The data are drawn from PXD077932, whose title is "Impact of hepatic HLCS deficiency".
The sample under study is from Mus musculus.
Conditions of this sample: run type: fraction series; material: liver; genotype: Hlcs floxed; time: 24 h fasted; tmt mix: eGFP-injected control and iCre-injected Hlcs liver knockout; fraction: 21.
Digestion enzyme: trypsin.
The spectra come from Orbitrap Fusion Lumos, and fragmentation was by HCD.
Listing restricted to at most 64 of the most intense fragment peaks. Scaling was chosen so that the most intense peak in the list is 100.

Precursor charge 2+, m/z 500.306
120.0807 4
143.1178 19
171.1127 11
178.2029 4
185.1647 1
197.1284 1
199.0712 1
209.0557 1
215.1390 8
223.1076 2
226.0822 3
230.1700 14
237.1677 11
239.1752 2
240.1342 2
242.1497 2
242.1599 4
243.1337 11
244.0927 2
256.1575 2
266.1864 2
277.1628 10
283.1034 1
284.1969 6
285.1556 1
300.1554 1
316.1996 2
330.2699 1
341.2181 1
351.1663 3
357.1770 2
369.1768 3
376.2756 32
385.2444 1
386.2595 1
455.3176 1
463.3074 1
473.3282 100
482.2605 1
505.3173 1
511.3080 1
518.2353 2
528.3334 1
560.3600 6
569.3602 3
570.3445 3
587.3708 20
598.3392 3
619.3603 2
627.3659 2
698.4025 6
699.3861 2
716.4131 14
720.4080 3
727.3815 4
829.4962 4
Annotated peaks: 376.2756 [y1], 473.3282 [y2], 587.3708 [y3], 829.4962 [y5], 171.1127 [b2], 300.1554 [b3], 455.3176 [y2-H2O], 569.3602 [y3-H2O], 570.3445 [y3-NH3], 143.1178 [a2], 215.1390 [EL-CO internal], 243.1337 [EL internal], 357.1770 [ELN internal], 230.1700 [whole tag]
First choice: AVELNPK(+229.16)
Conf.: probable, 95%
Other candidates: -
Formula: C42[13C]4H79N10[15N]O13
Share of listed intensity explained: 65%
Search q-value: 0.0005
Observed mass: 998.597 Da
Order taken from the database: A1-V2